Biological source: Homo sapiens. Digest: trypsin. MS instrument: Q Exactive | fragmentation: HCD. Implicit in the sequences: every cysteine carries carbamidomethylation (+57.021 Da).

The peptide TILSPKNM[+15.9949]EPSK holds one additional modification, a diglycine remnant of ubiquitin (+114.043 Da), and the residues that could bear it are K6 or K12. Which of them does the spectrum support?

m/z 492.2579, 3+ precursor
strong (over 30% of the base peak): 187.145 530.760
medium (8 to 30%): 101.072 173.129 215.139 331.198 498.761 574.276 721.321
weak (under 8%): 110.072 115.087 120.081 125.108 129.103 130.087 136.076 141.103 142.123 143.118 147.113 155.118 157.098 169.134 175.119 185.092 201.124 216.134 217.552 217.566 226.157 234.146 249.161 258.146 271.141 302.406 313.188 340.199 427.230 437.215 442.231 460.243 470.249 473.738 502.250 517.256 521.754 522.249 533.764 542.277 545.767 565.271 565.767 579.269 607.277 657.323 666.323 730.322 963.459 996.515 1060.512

The modification resides on K6; written in full, TILSPK[+114.0429]NM[+15.9949]EPSK. Localization to K6 is in line with y1 at 147.113, y2 at 234.146 and y3 at 331.198; localization to K12 is not.

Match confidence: 0.99
Assigned peaks: y1-H2O at 129.103; y1-NH3 at 130.087; y1 at 147.113; y3-H2O++ at 157.098; int LS-CO at 173.129; int SP at 185.092; a2 at 187.145; int LS at 201.124; b2 at 215.139; y2-H2O at 216.134; y2 at 234.146; y3-H2O at 313.188; y3 at 331.198; int PK[+114.0429] at 340.199; int SPK[+114.0429] at 427.230; y4-H2O at 442.231; y4 at 460.243; y8-CH4SO++ at 498.761; y8-H2O++ at 521.754; y8-NH3++ at 522.249; y8++ at 530.760; y9-CH4SO++ at 542.277; y9-H2O++ at 565.271; y9-NH3++ at 565.767; y9++ at 574.276; y5 at 607.277; y6-CH4SO at 657.323; y6 at 721.321; int PK[+114.0429]NM[+15.9949]E at 730.322; y7 at 963.459; y8-CH4SO at 996.515; y8 at 1060.512